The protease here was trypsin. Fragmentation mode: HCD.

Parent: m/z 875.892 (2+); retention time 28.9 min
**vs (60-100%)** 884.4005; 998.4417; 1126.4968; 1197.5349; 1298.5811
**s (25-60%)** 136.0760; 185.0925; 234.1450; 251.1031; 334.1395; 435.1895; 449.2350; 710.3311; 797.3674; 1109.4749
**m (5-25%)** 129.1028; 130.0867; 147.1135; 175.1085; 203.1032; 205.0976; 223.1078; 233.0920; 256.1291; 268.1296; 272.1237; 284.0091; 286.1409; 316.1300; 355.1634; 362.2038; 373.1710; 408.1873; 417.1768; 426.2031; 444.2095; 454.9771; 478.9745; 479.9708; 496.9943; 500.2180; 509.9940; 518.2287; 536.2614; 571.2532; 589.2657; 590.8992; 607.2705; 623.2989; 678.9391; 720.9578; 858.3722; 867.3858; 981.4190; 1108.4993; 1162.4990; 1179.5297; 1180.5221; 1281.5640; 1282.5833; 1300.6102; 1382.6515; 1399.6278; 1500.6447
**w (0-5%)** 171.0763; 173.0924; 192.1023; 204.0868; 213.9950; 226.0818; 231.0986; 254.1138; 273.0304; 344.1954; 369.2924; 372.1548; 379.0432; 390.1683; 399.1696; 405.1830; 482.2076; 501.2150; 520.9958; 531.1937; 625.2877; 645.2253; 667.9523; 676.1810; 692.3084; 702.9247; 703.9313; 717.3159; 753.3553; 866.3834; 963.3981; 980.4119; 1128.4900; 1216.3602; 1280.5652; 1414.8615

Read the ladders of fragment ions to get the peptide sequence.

Precursor (2+) at m/z 875.892: neutral mass 1749.769 Da.

From the C-terminus, the y series, with water plus one proton (19.018) as its origin:
y1 147.1135: +128.0957 = K
y2 234.1450: +87.0315 = S
y3 362.2038: +128.0588 = Q
y4 449.2350: +87.0312 = S
y5 536.2614: +87.0264 = S
y6 623.2989: +87.0375 = S
y7 710.3311: +87.0322 = S
y8 797.3674: +87.0363 = S
y9 884.4005: +87.0331 = S
y10 998.4417: +114.0412 = N
y11 1126.4968: +128.0551 = Q
y12 1197.5349: +71.0381 = A
y13 1298.5811: +101.0462 = T
y14 1399.6278: +101.0467 = T
The gap from the last y ion to the whole peptide (MH+) is 351.15, which corresponds to unidentified residues

Take a proton (1.007) as the start and read the b series from the N-terminus:
b2 251.1031: +250.0958 = possibly S + Y
b 625.2877: +374.1846 = unidentified residues
b 867.3858: +242.0981 = possibly N + Q
b 1128.4900: +261.1042 = possibly F + N

Across the two ladders, b 251.1031 to the complement of y 1399.6278: 101.05 = T

Sequence with mass gaps: (250.0958 Da)TTTAQNSSSSSSQSK.

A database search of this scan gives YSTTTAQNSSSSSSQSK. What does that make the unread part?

250.0958 = YS (calculated 250.095)
The whole peptide comes to 1749.765 Da, against 1749.769 measured.

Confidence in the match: near certain
Matched peaks:
129.1028: y1-H2O
130.0867: y1-NH3
136.0760: imm. Y
147.1135: y1
173.0924: int. TA
175.1085: int. TT-CO
185.0925: int. TT-H2O
203.1032: int. TT
223.1078: a2
233.0920: b2-H2O
234.1450: y2
251.1031: b2
334.1395: b3-H2O
344.1954: y3-H2O
362.2038: y3
435.1895: b4-H2O
449.2350: y4
536.2614: y5
607.2705: b6-H2O
623.2989: y6
625.2877: b6
710.3311: y7
797.3674: y8
866.3834: y9-H2O
867.3858: b8
884.4005: y9
981.4190: y10-NH3
998.4417: y10
1108.4993: y11-H2O
1109.4749: y11-NH3
1126.4968: y11
1128.4900: b11
1179.5297: y12-H2O
1180.5221: y12-NH3
1197.5349: y12
1280.5652: y13-H2O
1281.5640: y13-NH3
1298.5811: y13
1399.6278: y14